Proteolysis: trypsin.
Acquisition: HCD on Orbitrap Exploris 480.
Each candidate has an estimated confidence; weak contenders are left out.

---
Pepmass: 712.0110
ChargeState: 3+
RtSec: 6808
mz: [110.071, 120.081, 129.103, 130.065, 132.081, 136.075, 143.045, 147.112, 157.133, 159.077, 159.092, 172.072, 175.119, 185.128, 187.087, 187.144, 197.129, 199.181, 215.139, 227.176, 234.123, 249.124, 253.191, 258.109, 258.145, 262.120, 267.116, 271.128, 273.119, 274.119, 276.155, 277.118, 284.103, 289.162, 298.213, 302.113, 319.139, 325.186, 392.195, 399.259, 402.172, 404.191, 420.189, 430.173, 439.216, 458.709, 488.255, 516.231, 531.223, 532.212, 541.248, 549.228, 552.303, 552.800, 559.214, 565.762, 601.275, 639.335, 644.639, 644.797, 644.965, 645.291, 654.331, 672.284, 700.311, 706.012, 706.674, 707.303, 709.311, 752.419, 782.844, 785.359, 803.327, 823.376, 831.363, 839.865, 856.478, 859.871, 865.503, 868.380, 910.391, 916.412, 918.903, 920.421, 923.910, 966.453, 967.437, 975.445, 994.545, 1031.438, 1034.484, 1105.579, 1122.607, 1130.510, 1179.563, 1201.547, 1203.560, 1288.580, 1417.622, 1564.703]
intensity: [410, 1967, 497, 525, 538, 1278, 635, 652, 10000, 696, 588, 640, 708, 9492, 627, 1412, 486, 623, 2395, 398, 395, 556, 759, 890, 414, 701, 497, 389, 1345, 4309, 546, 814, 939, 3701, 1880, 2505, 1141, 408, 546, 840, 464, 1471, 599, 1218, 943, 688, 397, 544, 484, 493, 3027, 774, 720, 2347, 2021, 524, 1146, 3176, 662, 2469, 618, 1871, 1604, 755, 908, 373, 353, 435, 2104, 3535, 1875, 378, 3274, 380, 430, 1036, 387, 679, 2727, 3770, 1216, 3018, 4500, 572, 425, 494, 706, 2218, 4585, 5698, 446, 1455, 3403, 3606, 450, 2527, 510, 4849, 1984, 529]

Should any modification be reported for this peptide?
Yes, this peptide has methylthio (MMTS) blocking on C14.

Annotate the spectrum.
175.119 [y1 +R] | 289.162 [y2 +N] | 404.191 [y3 +D] | 541.248 [y4 +H] | 271.128 [y4^2] | 654.331 [y5 +L] | 803.327 [y6 +C[Methylthio]] | 402.172 [y6^2] | 916.412 [y7 +L] | 458.709 [y7^2] | 1031.438 [y8 +D] | 1130.510 [y9 +V] | 565.762 [y9^2] | 1201.547 [y10 +A] | 601.275 [y10^2] | 1288.580 [y11 +S] | 644.797 [y11^2] | 1417.622 [y12 +E] | 709.311 [y12^2] | 1564.703 [y13 +F] | 782.844 [y13^2] | 839.865 [y14^2 +N] | 868.380 [y15^2 +G] | 918.903 [y16^2 +T] | 975.445 [y17^2 +L] | 185.128 [b2 +AL] | 298.213 [b3 +L] | 399.259 [b4 +T] | 262.120 [y4-18^2] | 700.311 [y12-18^2] | 831.363 [y14-17^2] | 859.871 [y15-17^2] | 910.391 [y16-17^2] | 966.453 [y17-18^2] | 157.133 [a2] | 706.012 [parent-18^3] | 159.077 [int TG] | 172.072 [int GN] | 187.144 [int LT-28] | 197.129 [int LT-18] | 199.181 [int LL-28] | 215.139 [int LT] | 227.176 [int LL] | 249.124 [int FE-28] | 258.145 [int SAV] | 273.119 [int TGN] | 277.118 [int FE] | 319.139 [int GNF] | 420.189 [int TGNF] | 110.071 [imm H] | 120.081 [imm F]

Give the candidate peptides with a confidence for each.
ALLTGNFESAVDLC[Methylthio]LHDNR - 99%

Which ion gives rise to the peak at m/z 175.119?
The peak at m/z 175.119 belongs to y1, i.e. the last residue (R), charge 1+.